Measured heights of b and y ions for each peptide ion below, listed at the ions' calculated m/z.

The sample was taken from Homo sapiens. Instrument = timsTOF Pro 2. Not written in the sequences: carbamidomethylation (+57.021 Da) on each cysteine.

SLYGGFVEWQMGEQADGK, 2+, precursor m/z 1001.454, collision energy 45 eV
319.161 389 y3+
364.187 999 b3+
390.198 940 y4+
421.208 500 b4+
478.230 513 b5+
518.257 337 y5+
625.298 564 b6+
647.299 487 y6+
704.321 500 y7+
724.366 415 b7+
835.361 610 y8+
853.409 337 b8+
963.420 292 y9+
1039.488 136 b9+
1149.499 519 y10+
1167.547 500 b10+
1278.542 123 y11+
1298.587 350 b11+
1355.609 376 b12+
1377.610 402 y12+
1581.700 279 y14+

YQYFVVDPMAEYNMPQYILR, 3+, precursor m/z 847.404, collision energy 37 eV
395.235 794 y6++
455.193 342 b3+
602.261 226 b4+
692.409 561 y5+
701.329 999 b5+
789.462 410 y6+
800.398 581 b6+
915.425 459 b7+
920.502 390 y7+
1034.545 568 y8+
1125.042 561 y18++

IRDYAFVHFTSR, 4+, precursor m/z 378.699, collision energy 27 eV
270.192 331 b2+
324.167 932 y5++
363.199 456 y3+
385.219 423 b3+
510.267 999 y4+
548.283 293 b4+
619.320 384 b5+
647.326 845 y5+
746.394 596 y6+
766.388 322 b6+
893.463 355 y7+

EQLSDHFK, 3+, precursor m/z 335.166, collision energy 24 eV
294.181 960 y2+
317.153 519 y5++
355.659 58 b6++
371.193 58 b3+
373.695 659 y6++
431.240 403 y3+
546.267 999 y4+
633.299 909 y5+
746.383 672 y6+

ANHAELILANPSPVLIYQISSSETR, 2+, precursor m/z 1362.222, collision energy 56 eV
492.241 383 y4+
636.310 999 b6+
666.305 898 y6+
749.394 111 b7+
862.478 767 b8+
933.515 787 b9+
1047.558 777 b10+
1183.595 868 y10+
1296.679 313 y11+

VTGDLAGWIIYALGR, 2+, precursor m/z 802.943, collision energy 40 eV
416.262 425 y4+
486.256 379 b5+
557.293 999 b6+
579.325 723 y5+
692.409 712 y6+
800.394 551 b8+
805.493 976 y7+
913.478 586 b9+
991.572 505 y8+
1048.594 253 y9+
1119.631 643 y10+
1232.715 632 y11+
1404.763 539 y13+